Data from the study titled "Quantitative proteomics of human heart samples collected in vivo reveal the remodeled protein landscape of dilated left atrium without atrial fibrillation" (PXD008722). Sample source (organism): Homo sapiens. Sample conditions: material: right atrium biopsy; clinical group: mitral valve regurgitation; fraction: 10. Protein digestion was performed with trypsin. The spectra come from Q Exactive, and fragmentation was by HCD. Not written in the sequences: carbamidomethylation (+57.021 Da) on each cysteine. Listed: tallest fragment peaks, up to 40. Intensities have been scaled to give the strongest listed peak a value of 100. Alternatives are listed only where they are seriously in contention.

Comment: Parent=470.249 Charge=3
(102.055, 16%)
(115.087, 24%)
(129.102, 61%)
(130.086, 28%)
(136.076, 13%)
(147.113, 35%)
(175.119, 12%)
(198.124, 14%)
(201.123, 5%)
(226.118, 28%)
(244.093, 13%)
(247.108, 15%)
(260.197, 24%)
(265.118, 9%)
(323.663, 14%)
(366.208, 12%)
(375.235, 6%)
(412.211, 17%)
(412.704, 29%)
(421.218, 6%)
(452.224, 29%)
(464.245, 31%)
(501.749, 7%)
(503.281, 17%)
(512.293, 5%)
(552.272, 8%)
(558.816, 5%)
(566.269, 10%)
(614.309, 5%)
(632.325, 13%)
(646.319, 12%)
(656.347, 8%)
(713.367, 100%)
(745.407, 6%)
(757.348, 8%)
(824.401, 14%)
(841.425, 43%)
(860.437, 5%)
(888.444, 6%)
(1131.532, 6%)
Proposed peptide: EYKKDLENEIK, 0.99
Explained intensity: 45%
Protein's organism: Homo sapiens
Residues whose order the peaks leave open: E1-Y2, N8-E9
Peak labels: 102.055 (a1); 129.102 (y1-H2O); 130.086 (y1-NH3); 136.076 (Y immonium); 147.113 (y1); 260.197 (y2); 265.118 (a2); 323.663 (b5-H2O^2+); 464.245 (precursor-H2O^3+); 501.749 (b8-H2O^2+); 503.281 (y4); 558.816 (y9^2+); 566.269 (b9-H2O^2+); 614.309 (y5-H2O); 632.325 (y5); 646.319 (b5-H2O); 745.407 (y6); 860.437 (y7); 888.444 (b7-H2O); 1131.532 (b9-H2O)